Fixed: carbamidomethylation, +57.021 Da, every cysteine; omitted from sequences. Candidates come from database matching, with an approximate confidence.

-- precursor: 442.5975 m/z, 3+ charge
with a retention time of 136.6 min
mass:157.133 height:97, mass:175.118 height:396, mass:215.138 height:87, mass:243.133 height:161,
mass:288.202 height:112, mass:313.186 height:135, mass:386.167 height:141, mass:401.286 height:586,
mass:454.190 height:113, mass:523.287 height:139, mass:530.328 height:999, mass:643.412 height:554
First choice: QALIDAALELIR
Posterior probability: 0.99
Elemental formula: C59H104N16O18; Theoretical neutral mass: 1324.7715 Da; Mass error: -0.6 ppm; Intensity explained: 90%; Bonds covered: 6 of 11; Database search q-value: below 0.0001; Protein: Transcriptional regulator, TetR family (SPO3896, Q5LSN9); Residues: 13-24; Species: Ruegeria pomeroyi; Neutral mass: 1324.771 Da; Residues whose order the peaks leave open: Q1-L3, I4-A7
Peak identities:
175.12  y1
215.14  int LE-CO
243.13  int LE
288.20  y2
313.19  b3
401.29  y3
523.29  b5-H2O
530.33  y4
643.41  y5

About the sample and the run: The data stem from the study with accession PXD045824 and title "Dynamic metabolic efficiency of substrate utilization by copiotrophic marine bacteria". Organisms in this study: Alteromonas macleodii and Ruegeria pomeroyi DSS-3. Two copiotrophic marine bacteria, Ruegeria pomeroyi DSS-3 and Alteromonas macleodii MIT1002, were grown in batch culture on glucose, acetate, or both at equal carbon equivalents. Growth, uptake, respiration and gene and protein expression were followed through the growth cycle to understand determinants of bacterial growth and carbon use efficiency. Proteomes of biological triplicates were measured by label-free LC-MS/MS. Recorded for this sample: strain: DSS-3; material: cells; medium: acetate. Digestion was done with trypsin. MS used: Orbitrap Fusion.